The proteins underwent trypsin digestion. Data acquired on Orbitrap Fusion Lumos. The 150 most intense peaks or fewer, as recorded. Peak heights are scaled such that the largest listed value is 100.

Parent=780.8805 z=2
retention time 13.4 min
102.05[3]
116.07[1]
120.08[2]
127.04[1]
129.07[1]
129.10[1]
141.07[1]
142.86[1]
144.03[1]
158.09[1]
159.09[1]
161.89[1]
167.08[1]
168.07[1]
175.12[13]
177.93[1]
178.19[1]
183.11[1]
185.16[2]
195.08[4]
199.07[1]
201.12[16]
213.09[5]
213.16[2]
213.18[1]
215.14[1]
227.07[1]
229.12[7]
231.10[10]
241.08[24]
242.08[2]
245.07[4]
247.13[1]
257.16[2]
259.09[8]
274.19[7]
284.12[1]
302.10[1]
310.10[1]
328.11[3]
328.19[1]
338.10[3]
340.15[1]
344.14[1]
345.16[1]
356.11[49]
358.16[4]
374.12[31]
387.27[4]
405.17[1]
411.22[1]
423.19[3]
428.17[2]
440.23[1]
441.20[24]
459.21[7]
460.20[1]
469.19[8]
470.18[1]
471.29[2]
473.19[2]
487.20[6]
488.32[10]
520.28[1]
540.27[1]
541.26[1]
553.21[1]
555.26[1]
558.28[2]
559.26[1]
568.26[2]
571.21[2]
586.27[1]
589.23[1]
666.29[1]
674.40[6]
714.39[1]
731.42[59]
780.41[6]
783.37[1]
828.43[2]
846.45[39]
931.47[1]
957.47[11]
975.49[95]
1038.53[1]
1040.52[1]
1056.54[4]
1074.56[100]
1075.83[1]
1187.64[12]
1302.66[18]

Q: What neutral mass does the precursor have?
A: Applying (m/z − 1.00728) × 2 yields 1559.746 Da.

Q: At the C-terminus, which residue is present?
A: Arginine (R)

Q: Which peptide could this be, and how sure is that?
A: EEDIVEDGWTIVR
Certainty: 0.99
Runners-up: -

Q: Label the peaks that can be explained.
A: 102.05: a(1), 158.09: y(1)-NH3, 159.09: imm W, 175.12: y(1), 185.16: int(IV-CO), 201.12: int(DI-CO), 213.16: int(IV), 215.14: int(TI), 227.07: int(ED-H2O), 229.12: int(DI), 231.10: a(2), 241.08: b(2)-H2O, 242.08: b(2)-H2O iso1, 245.07: int(ED), 257.16: y(2)-NH3, 259.09: b(2), 274.19: y(2), 302.10: int(EDG), 328.19: int(DIV), 340.15: int(EDI-H2O), 344.14: int(VED), 345.16: int(GWT), 356.11: b(3)-H2O, 358.16: int(EDI), 374.12: b(3), 387.27: y(3), 459.21: a(4), 469.19: b(4)-H2O, 471.29: y(4)-NH3, 487.20: b(4), 488.32: y(4), 558.28: a(5), 568.26: b(5)-H2O, 586.27: b(5), 674.40: y(5), 714.39: y(6)-NH3, 731.42: y(6), 828.43: y(7)-H2O, 846.45: y(7), 957.47: y(8)-H2O, 975.49: y(8), 1056.54: y(9)-H2O, 1074.56: y(9), 1187.64: y(10), 1302.66: y(11)

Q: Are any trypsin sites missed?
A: No.

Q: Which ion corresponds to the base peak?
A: m/z 1074.56 represents y(9), namely the last 9 residues (VEDGWTIVR), charge 1+.

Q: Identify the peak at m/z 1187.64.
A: Assignment for m/z 1187.64: y(10), i.e. the last 10 residues (IVEDGWTIVR), charge 1+.

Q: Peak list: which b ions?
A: b2, b3, b4 and b5.